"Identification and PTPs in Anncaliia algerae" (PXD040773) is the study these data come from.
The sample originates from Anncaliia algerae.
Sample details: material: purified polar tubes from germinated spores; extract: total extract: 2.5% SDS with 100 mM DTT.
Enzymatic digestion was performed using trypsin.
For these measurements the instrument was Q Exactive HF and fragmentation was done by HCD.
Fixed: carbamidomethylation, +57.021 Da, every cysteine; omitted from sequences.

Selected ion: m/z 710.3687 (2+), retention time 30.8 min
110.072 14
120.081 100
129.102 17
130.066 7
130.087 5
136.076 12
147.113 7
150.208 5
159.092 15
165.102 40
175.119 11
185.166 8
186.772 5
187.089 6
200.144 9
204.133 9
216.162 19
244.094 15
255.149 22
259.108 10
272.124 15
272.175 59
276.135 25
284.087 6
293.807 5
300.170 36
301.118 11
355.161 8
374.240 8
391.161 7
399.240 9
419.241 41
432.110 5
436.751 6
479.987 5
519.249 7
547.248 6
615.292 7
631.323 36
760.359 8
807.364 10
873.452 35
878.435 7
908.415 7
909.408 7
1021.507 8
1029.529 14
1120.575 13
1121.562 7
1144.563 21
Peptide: WIVITGCTDGIGK
Confidence in the match: 99%
Also possible: none close
Matched intensity: 26%
Bonds covered: 7 of 12
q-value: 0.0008
Protein match: Uncharacterized protein (H312_01878, A0A059F0M3)
Location: 57-69
Order not fixed by the main ion series: W1-I2, G6-D9, G10-I11
Annotated peaks: 129.10 [y1-18], 130.09 [y1-17], 147.11 [y1], 159.09 [imm. W], 204.13 [y2], 272.18 [a2], 300.17 [b2], 374.24 [y4], 399.24 [b3], 807.36 [y8], 908.42 [y9], 1021.51 [y10], 1120.58 [y11]